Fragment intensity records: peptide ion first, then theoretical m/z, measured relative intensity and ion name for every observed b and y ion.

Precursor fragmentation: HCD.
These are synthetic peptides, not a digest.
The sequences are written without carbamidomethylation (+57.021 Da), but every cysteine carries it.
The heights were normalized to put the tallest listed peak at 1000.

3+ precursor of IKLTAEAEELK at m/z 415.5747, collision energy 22
> 147.113 , 130 [y1+]
> 228.663 , 10 [b4++]
> 242.186 , 100 [b2+]
> 259.645 , 20 [y4++]
> 260.197 , 260 [y2+]
> 264.181 , 90 [b5++]
> 295.163 , 220 [y5++]
> 328.703 , 290 [b6++]
> 355.270 , 20 [b3+]
> 359.685 , 40 [y6++]
> 364.221 , 60 [b7++]
> 389.239 , 180 [y3+]
> 395.203 , 30 [y7++]
> 428.742 , 20 [b8++]
> 445.727 , 10 [y8++]
> 456.318 , 70 [b4+]
> 493.264 , 40 [b9++]
> 502.269 , 50 [y9++]
> 518.282 , 490 [y4+]
> 527.355 , 200 [b5+]
> 566.316 , 660 [y10++]
> 589.319 , 1000 [y5+]
> 656.398 , 200 [b6+]
> 718.362 , 260 [y6+]
> 727.435 , 60 [b7+]
> 789.399 , 80 [y7+]
> 856.477 , 20 [b8+]
> 890.447 , 40 [y8+]
> 985.520 , 30 [b9+]
> 1003.531 , 10 [y9+]

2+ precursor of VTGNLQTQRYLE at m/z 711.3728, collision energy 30
> 148.060 , 130 [y1+]
> 201.123 , 490 [b2+]
> 258.145 , 30 [b3+]
> 261.145 , 210 [y2+]
> 372.188 , 250 [b4+]
> 424.208 , 50 [y3+]
> 469.241 , 60 [y7++]
> 485.272 , 210 [b5+]
> 499.773 , 250 [b9++]
> 525.783 , 20 [y8++]
> 580.309 , 310 [y4+]
> 581.304 , 200 [b10++]
> 613.330 , 60 [b6+]
> 637.846 , 50 [b11++]
> 661.839 , 70 [y11++]
> 708.367 , 290 [y5+]
> 809.415 , 980 [y6+]
> 937.474 , 1000 [y7+]
> 998.538 , 150 [b9+]
> 1050.558 , 370 [y8+]
> 1161.601 , 140 [b10+]
> 1164.601 , 130 [y9+]
> 1221.622 , 640 [y10+]
> 1274.685 , 30 [b11+]
> 1322.670 , 150 [y11+]

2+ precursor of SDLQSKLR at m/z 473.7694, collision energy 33
> 175.119 , 500 [y1+]
> 203.066 , 260 [b2+]
> 288.203 , 240 [y2+]
> 316.150 , 120 [b3+]
> 316.198 , 30 [y5++]
> 372.740 , 420 [y6++]
> 416.298 , 150 [y3+]
> 430.253 , 160 [y7++]
> 444.209 , 30 [b4+]
> 503.330 , 1000 [y4+]
> 631.389 , 820 [y5+]
> 744.473 , 330 [y6+]
> 772.420 , 10 [b7+]
> 859.500 , 40 [y7+]

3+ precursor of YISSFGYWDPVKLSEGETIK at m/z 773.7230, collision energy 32
> 147.113 , 230 [y1+]
> 260.197 , 120 [y2+]
> 277.155 , 510 [b2+]
> 361.245 , 140 [y3+]
> 364.187 , 100 [b3+]
> 502.785 , 90 [y9++]
> 547.309 , 180 [y5+]
> 600.845 , 300 [y11++]
> 658.359 , 100 [y12++]
> 676.351 , 80 [y6+]
> 751.398 , 140 [y13++]
> 763.383 , 250 [y7+]
> 832.930 , 110 [y14++]
> 861.441 , 440 [y15++]
> 876.467 , 220 [y8+]
> 934.975 , 210 [y16++]
> 978.491 , 200 [y17++]
> 1004.562 , 200 [y9+]
> 1022.007 , 1000 [y18++]
> 1078.549 , 50 [y19++]
> 1103.631 , 20 [y10+]
> 1200.683 , 520 [y11+]
> 1315.710 , 180 [y12+]
> 1501.790 , 80 [y13+]

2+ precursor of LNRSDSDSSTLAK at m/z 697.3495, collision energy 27
> 147.113 , 810 [y1+]
> 218.150 , 1000 [y2+]
> 331.234 , 260 [y3+]
> 384.235 , 160 [b3+]
> 432.282 , 100 [y4+]
> 519.314 , 110 [y5+]
> 532.236 , 270 [b10++]
> 586.294 , 440 [b5+]
> 588.778 , 90 [b11++]
> 606.346 , 650 [y6+]
> 624.297 , 170 [b12++]
> 640.807 , 80 [y12++]
> 673.326 , 80 [b6+]
> 788.353 , 780 [b7+]
> 808.405 , 380 [y8+]
> 923.432 , 70 [y9+]
> 962.417 , 170 [b9+]
> 1010.464 , 200 [y10+]
> 1063.465 , 600 [b10+]
> 1176.549 , 930 [b11+]
> 1247.586 , 910 [b12+]

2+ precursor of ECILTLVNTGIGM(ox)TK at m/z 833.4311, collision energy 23
> 147.113 , 35 [y1+]
> 248.160 , 105 [y2+]
> 290.081 , 333 [b2+]
> 395.196 , 70 [y3+]
> 403.165 , 562 [b3+]
> 452.217 , 368 [y4+]
> 516.249 , 281 [b4+]
> 565.301 , 53 [y5+]
> 617.296 , 193 [b5+]
> 622.323 , 228 [y6+]
> 632.352 , 53 [y12++]
> 723.371 , 211 [y7+]
> 730.380 , 193 [b6+]
> 829.449 , 228 [b7+]
> 837.413 , 965 [y8+]
> 936.482 , 982 [y9+]
> 943.492 , 53 [b8+]
> 1044.539 , 88 [b9+]
> 1049.566 , 631 [y10+]
> 1150.614 , 1000 [y11+]
> 1214.645 , 88 [b11+]
> 1263.698 , 562 [y12+]
> 1376.782 , 158 [y13+]
> 1418.702 , 35 [b13+]

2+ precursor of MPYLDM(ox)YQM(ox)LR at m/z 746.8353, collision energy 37
> 175.119 , 344 [y1+]
> 229.101 , 263 [b2+]
> 288.203 , 141 [y2+]
> 392.164 , 1000 [b3+]
> 435.238 , 91 [y3+]
> 505.248 , 81 [b4+]
> 551.257 , 20 [y8++]
> 563.297 , 101 [y4+]
> 620.275 , 51 [b5+]
> 681.315 , 61 [y10++]
> 726.360 , 151 [y5+]
> 873.396 , 81 [y6+]
> 988.423 , 151 [y7+]
> 1101.507 , 81 [y8+]
> 1264.570 , 51 [y9+]

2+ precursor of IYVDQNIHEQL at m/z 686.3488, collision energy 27
> 260.160 , 20 [y2+]
> 277.155 , 920 [b2+]
> 376.223 , 100 [b3+]
> 441.227 , 20 [y7++]
> 491.250 , 50 [b4+]
> 492.251 , 10 [b8++]
> 526.262 , 290 [y4+]
> 548.275 , 80 [y9++]
> 556.772 , 10 [b9++]
> 619.309 , 10 [b5+]
> 620.801 , 70 [b10++]
> 629.807 , 90 [y10++]
> 639.346 , 80 [y5+]
> 733.352 , 30 [b6+]
> 753.389 , 130 [y6+]
> 846.436 , 30 [b7+]
> 881.448 , 130 [y7+]
> 983.495 , 30 [b8+]
> 996.474 , 710 [y8+]
> 1095.543 , 1000 [y9+]
> 1112.537 , 50 [b9+]
> 1240.596 , 10 [b10+]
> 1258.606 , 160 [y10+]

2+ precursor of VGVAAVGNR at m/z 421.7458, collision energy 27
> 157.097 , 150 [b2+]
> 175.119 , 30 [y1+]
> 256.166 , 210 [b3+]
> 289.162 , 20 [y2+]
> 294.167 , 20 [y6++]
> 327.203 , 70 [b4+]
> 343.701 , 30 [y7++]
> 346.183 , 270 [y3+]
> 398.240 , 80 [b5+]
> 445.252 , 340 [y4+]
> 516.289 , 620 [y5+]
> 587.326 , 1000 [y6+]
> 686.394 , 130 [y7+]
> 743.416 , 420 [y8+]

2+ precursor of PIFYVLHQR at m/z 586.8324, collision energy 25
> 175.119 , 60 [y1+]
> 211.144 , 410 [b2+]
> 303.178 , 110 [y2+]
> 358.213 , 220 [b3+]
> 440.236 , 210 [y3+]
> 481.764 , 490 [y7++]
> 521.276 , 140 [b4+]
> 538.306 , 240 [y8++]
> 553.320 , 300 [y4+]
> 620.344 , 110 [b5+]
> 652.389 , 290 [y5+]
> 733.428 , 70 [b6+]
> 815.452 , 410 [y6+]
> 870.487 , 50 [b7+]
> 962.521 , 1000 [y7+]
> 998.546 , 30 [b8+]
> 1075.605 , 80 [y8+]

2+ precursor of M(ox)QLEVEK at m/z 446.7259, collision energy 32
> 147.113 , 770 [y1+]
> 276.101 , 480 [b2+]
> 276.155 , 570 [y2+]
> 375.224 , 600 [y3+]
> 389.185 , 270 [b3+]
> 504.266 , 750 [y4+]
> 518.228 , 170 [b4+]
> 617.350 , 1000 [y5+]
> 745.409 , 200 [y6+]

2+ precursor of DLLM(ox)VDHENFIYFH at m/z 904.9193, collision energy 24
> 156.077 , 1000 [y1+]
> 229.118 , 118 [b2+]
> 303.145 , 529 [y2+]
> 342.202 , 118 [b3+]
> 466.208 , 471 [y3+]
> 489.238 , 118 [b4+]
> 579.293 , 118 [y4+]
> 615.777 , 118 [b10++]
> 672.319 , 59 [b11++]
> 734.322 , 177 [y11++]
> 790.864 , 177 [y12++]
> 840.404 , 118 [y6+]
> 847.406 , 118 [y13++]
> 969.435 , 118 [b8+]
> 1106.505 , 118 [y8+]
> 1221.532 , 118 [y9+]
> 1230.546 , 118 [b10+]
> 1343.630 , 177 [b11+]

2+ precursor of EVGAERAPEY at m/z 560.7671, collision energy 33
> 182.081 , 230 [y1+]
> 229.118 , 80 [b2+]
> 286.140 , 20 [b3+]
> 408.177 , 110 [y3+]
> 479.214 , 20 [y4+]
> 635.315 , 110 [y5+]
> 642.321 , 40 [b6+]
> 713.358 , 50 [b7+]
> 764.357 , 210 [y6+]
> 810.410 , 20 [b8+]
> 835.394 , 70 [y7+]
> 892.416 , 1000 [y8+]
> 939.453 , 80 [b9+]
> 991.484 , 20 [y9+]